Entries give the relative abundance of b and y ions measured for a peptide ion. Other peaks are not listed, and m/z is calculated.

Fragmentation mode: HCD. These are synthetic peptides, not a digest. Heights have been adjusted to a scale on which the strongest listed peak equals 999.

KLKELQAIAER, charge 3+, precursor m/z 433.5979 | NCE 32
    Masse 175.119 Int. 286 (y1)
    Masse 242.186 Int. 93 (b2)
    Masse 244.645 Int. 47 (y4 2+)
    Masse 304.162 Int. 98 (y2)
    Masse 306.708 Int. 76 (b5 2+)
    Masse 344.193 Int. 11 (y6 2+)
    Masse 370.281 Int. 25 (b3)
    Masse 370.737 Int. 15 (b6 2+)
    Masse 375.199 Int. 999 (y3)
    Masse 406.255 Int. 35 (b7 2+)
    Masse 488.283 Int. 637 (y4)
    Masse 499.324 Int. 17 (b4)
    Masse 529.304 Int. 93 (y9 2+)
    Masse 559.320 Int. 920 (y5)
    Masse 585.846 Int. 49 (y10 2+)
    Masse 612.408 Int. 49 (b5)
    Masse 687.378 Int. 158 (y6)
    Masse 740.466 Int. 27 (b6)
    Masse 800.462 Int. 84 (y7)
    Masse 811.504 Int. 91 (b7)
    Masse 929.505 Int. 133 (y8)

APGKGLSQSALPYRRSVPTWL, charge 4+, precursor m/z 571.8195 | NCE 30
    Masse 132.102 Int. 150 (y1)
    Masse 169.097 Int. 73 (b2)
    Masse 226.119 Int. 13 (b3)
    Masse 306.179 Int. 8 (b7 2+)
    Masse 318.181 Int. 42 (y2)
    Masse 354.214 Int. 12 (b4)
    Masse 370.208 Int. 26 (b8 2+)
    Masse 411.235 Int. 11 (b5)
    Masse 413.725 Int. 22 (b9 2+)
    Masse 449.243 Int. 8 (b10 2+)
    Masse 516.282 Int. 30 (y4)
    Masse 524.319 Int. 31 (b6)
    Masse 554.311 Int. 999 (b12 2+)
    Masse 558.642 Int. 7 (y14 3+)
    Masse 590.332 Int. 10 (b17 3+)
    Masse 611.351 Int. 36 (b7)
    Masse 615.350 Int. 24 (y5)
    Masse 637.854 Int. 239 (y10 2+)
    Masse 656.366 Int. 111 (b19 3+)
    Masse 687.053 Int. 66 (y18 3+)
    Masse 694.396 Int. 199 (y11 2+)
    Masse 706.060 Int. 381 (y19 3+)
    Masse 718.392 Int. 79 (b20 3+)
    Masse 729.914 Int. 275 (y12 2+)
    Masse 738.411 Int. 564 (y20 3+)
    Masse 739.410 Int. 121 (b8)
    Masse 773.430 Int. 717 (y13 2+)
    Masse 791.944 Int. 16 (b15 2+)
    Masse 826.442 Int. 25 (b9)
    Masse 837.460 Int. 133 (y14 2+)
    Masse 880.976 Int. 133 (y15 2+)
    Masse 897.479 Int. 19 (b10)
    Masse 937.518 Int. 33 (y16 2+)
    Masse 966.029 Int. 228 (y17 2+)
    Masse 1058.587 Int. 21 (y19 2+)

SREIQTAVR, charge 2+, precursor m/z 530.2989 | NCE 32
    Masse 175.119 Int. 999 (y1)
    Masse 244.140 Int. 100 (b2)
    Masse 345.224 Int. 63 (y3)
    Masse 358.190 Int. 74 (b6 2+)
    Masse 373.183 Int. 114 (b3)
    Masse 393.709 Int. 63 (b7 2+)
    Masse 446.272 Int. 206 (y4)
    Masse 486.267 Int. 67 (b4)
    Masse 574.331 Int. 419 (y5)
    Masse 614.326 Int. 134 (b5)
    Masse 687.415 Int. 431 (y6)
    Masse 715.373 Int. 132 (b6)
    Masse 786.410 Int. 458 (b7)
    Masse 816.457 Int. 670 (y7)
    Masse 885.479 Int. 476 (b8)

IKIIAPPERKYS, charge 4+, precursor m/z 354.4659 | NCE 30
    Masse 106.050 Int. 55 (y1)
    Masse 199.108 Int. 14 (y3 2+)
    Masse 242.186 Int. 176 (b2)
    Masse 269.113 Int. 34 (y2)
    Masse 292.824 Int. 58 (y7 3+)
    Masse 355.270 Int. 364 (b3)
    Masse 390.206 Int. 775 (y6 2+)
    Masse 397.208 Int. 20 (y3)
    Masse 438.732 Int. 999 (y7 2+)
    Masse 468.354 Int. 56 (b4)
    Masse 474.251 Int. 65 (y8 2+)
    Masse 539.392 Int. 41 (b5)
    Masse 553.309 Int. 74 (y4)
    Masse 682.352 Int. 134 (y5)
    Masse 779.405 Int. 934 (y6)
    Masse 876.457 Int. 62 (y7)
    Masse 947.495 Int. 14 (y8)

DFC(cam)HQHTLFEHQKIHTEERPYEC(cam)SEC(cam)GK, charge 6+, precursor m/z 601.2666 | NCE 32
    Masse 147.113 Int. 483 (y1)
    Masse 204.134 Int. 587 (y2)
    Masse 263.103 Int. 363 (b2)
    Masse 364.165 Int. 999 (y3)
    Masse 370.639 Int. 112 (y6 2+)
    Masse 413.158 Int. 227 (b6 2+)
    Masse 423.133 Int. 111 (b3)
    Masse 463.682 Int. 196 (b7 2+)
    Masse 493.208 Int. 361 (y4)
    Masse 520.224 Int. 206 (b8 2+)
    Masse 548.892 Int. 130 (y13 3+)
    Masse 570.260 Int. 272 (b13 3+)
    Masse 580.240 Int. 731 (y5)
    Masse 593.759 Int. 196 (b9 2+)
    Masse 594.579 Int. 374 (y14 3+)
    Masse 632.273 Int. 181 (y15 3+)
    Masse 653.641 Int. 153 (b15 3+)
    Masse 658.280 Int. 415 (b10 2+)
    Masse 674.972 Int. 216 (y16 3+)
    Masse 707.790 Int. 620 (y11 2+)
    Masse 717.658 Int. 226 (y17 3+)
    Masse 740.270 Int. 324 (y6)
    Masse 763.344 Int. 542 (y18 3+)
    Masse 772.311 Int. 433 (y12 2+)
    Masse 806.358 Int. 289 (y19 3+)
    Masse 822.835 Int. 638 (y13 2+)
    Masse 855.381 Int. 499 (y20 3+)
    Masse 891.365 Int. 430 (y14 2+)
    Masse 947.907 Int. 159 (y15 2+)

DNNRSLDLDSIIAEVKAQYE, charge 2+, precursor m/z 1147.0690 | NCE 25
    Masse 311.124 Int. 90 (y2)
    Masse 439.182 Int. 38 (y3)
    Masse 500.221 Int. 55 (b4)
    Masse 510.219 Int. 107 (y4)
    Masse 622.299 Int. 47 (b11 2+)
    Masse 638.314 Int. 471 (y5)
    Masse 678.841 Int. 58 (b12 2+)
    Masse 700.337 Int. 88 (b6)
    Masse 714.360 Int. 106 (b13 2+)
    Masse 737.383 Int. 316 (y6)
    Masse 778.881 Int. 175 (b14 2+)
    Masse 815.364 Int. 466 (b7)
    Masse 828.415 Int. 73 (b15 2+)
    Masse 866.425 Int. 124 (y7)
    Masse 892.463 Int. 41 (b16 2+)
    Masse 927.981 Int. 652 (b17 2+)
    Masse 937.463 Int. 279 (y8)
    Masse 975.513 Int. 39 (y17 2+)
    Masse 992.011 Int. 999 (b18 2+)
    Masse 1032.534 Int. 44 (y18 2+)
    Masse 1043.475 Int. 421 (b9)
    Masse 1050.547 Int. 182 (y9)
    Masse 1073.542 Int. 512 (b19 2+)
    Masse 1089.556 Int. 660 (y19 2+)
    Masse 1130.507 Int. 72 (b10)
    Masse 1163.631 Int. 32 (y10)
    Masse 1243.591 Int. 197 (b11)
    Masse 1250.663 Int. 238 (y11)
    Masse 1356.675 Int. 180 (b12)
    Masse 1427.713 Int. 50 (b13)
    Masse 1478.774 Int. 52 (y13)

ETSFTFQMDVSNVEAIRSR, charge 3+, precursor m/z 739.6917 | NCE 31
    Masse 175.119 Int. 118 (y1)
    Masse 231.098 Int. 32 (b2)
    Masse 262.151 Int. 21 (y2)
    Masse 516.283 Int. 110 (y9 2+)
    Masse 565.817 Int. 491 (y10 2+)
    Masse 602.373 Int. 30 (y5)
    Masse 623.331 Int. 303 (y11 2+)
    Masse 688.851 Int. 574 (y12 2+)
    Masse 752.880 Int. 702 (y13 2+)
    Masse 826.415 Int. 999 (y14 2+)
    Masse 876.939 Int. 982 (y15 2+)
    Masse 950.473 Int. 308 (y16 2+)
    Masse 993.989 Int. 419 (y17 2+)

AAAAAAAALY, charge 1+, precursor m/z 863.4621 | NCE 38
    Masse 143.081 Int. 213 (b2)
    Masse 182.081 Int. 15 (y1)
    Masse 214.119 Int. 850 (b3)
    Masse 285.156 Int. 965 (b4)
    Masse 295.165 Int. 21 (y2)
    Masse 356.193 Int. 999 (b5)
    Masse 427.230 Int. 862 (b6)
    Masse 498.267 Int. 288 (b7)
    Masse 569.304 Int. 20 (b8)

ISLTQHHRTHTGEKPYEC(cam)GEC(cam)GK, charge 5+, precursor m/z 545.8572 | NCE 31
    Masse 147.113 Int. 175 (y1)
    Masse 201.123 Int. 980 (b2)
    Masse 204.134 Int. 333 (y2)
    Masse 364.165 Int. 423 (y3)
    Masse 550.213 Int. 749 (y9 2+)
    Masse 614.260 Int. 199 (y10 2+)
    Masse 636.949 Int. 448 (y16 3+)
    Masse 682.635 Int. 671 (y17 3+)
    Masse 707.292 Int. 216 (y12 2+)
    Masse 710.260 Int. 576 (y6)
    Masse 728.322 Int. 739 (y18 3+)
    Masse 771.008 Int. 384 (y19 3+)
    Masse 804.690 Int. 999 (y20 3+)
    Masse 839.302 Int. 363 (y7)
    Masse 1002.366 Int. 241 (y8)
    Masse 1099.418 Int. 340 (y9)

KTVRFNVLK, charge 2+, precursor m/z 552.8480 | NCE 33
    Masse 147.113 Int. 968 (y1)
    Masse 230.150 Int. 63 (b2)
    Masse 260.197 Int. 505 (y2)
    Masse 373.719 Int. 241 (b6 2+)
    Masse 423.253 Int. 584 (b7 2+)
    Masse 479.795 Int. 227 (b8 2+)
    Masse 485.319 Int. 78 (b4)
    Masse 620.377 Int. 52 (y5)
    Masse 746.431 Int. 546 (b6)
    Masse 776.478 Int. 62 (y6)
    Masse 845.499 Int. 999 (b7)
    Masse 875.546 Int. 165 (y7)
    Masse 958.583 Int. 673 (b8)
    Masse 976.594 Int. 423 (y8)

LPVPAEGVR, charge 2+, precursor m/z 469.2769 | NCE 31
    Masse 175.119 Int. 58 (y1)
    Masse 211.144 Int. 330 (b2)
    Masse 310.213 Int. 82 (b3)
    Masse 314.674 Int. 304 (y6 2+)
    Masse 331.209 Int. 26 (y3)
    Masse 364.208 Int. 25 (y7 2+)
    Masse 412.735 Int. 64 (y8 2+)
    Masse 460.251 Int. 32 (y4)
    Masse 531.289 Int. 40 (y5)
    Masse 628.341 Int. 999 (y6)
    Masse 727.410 Int. 150 (y7)
    Masse 824.462 Int. 92 (y8)

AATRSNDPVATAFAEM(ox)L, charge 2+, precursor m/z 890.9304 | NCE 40
    Masse 132.102 Int. 19 (y1)
    Masse 143.081 Int. 15 (b2)
    Masse 244.129 Int. 25 (b3)
    Masse 279.137 Int. 222 (y2)
    Masse 400.230 Int. 48 (b4)
    Masse 407.196 Int. 100 (b8 2+)
    Masse 408.180 Int. 17 (y3)
    Masse 456.730 Int. 60 (b9 2+)
    Masse 487.262 Int. 22 (b5)
    Masse 492.249 Int. 32 (b10 2+)
    Masse 542.773 Int. 27 (b11 2+)
    Masse 578.291 Int. 13 (b12 2+)
    Masse 601.305 Int. 46 (b6)
    Masse 716.332 Int. 999 (b7)
    Masse 813.385 Int. 47 (b8)
    Masse 912.453 Int. 103 (b9)
    Masse 983.490 Int. 53 (b10)
    Masse 1084.538 Int. 35 (b11)
    Masse 1155.575 Int. 65 (b12)
    Masse 1302.644 Int. 24 (b13)
    Masse 1373.681 Int. 12 (b14)
    Masse 1502.723 Int. 15 (b15)

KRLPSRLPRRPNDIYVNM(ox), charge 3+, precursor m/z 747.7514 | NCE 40
    Masse 166.053 Int. 999 (y1)
    Masse 280.096 Int. 345 (y2)
    Masse 285.203 Int. 608 (b2)
    Masse 369.740 Int. 307 (b6 2+)
    Masse 379.165 Int. 89 (y3)
    Masse 398.287 Int. 121 (b3)
    Masse 736.458 Int. 172 (b12 2+)
    Masse 793.971 Int. 143 (b13 2+)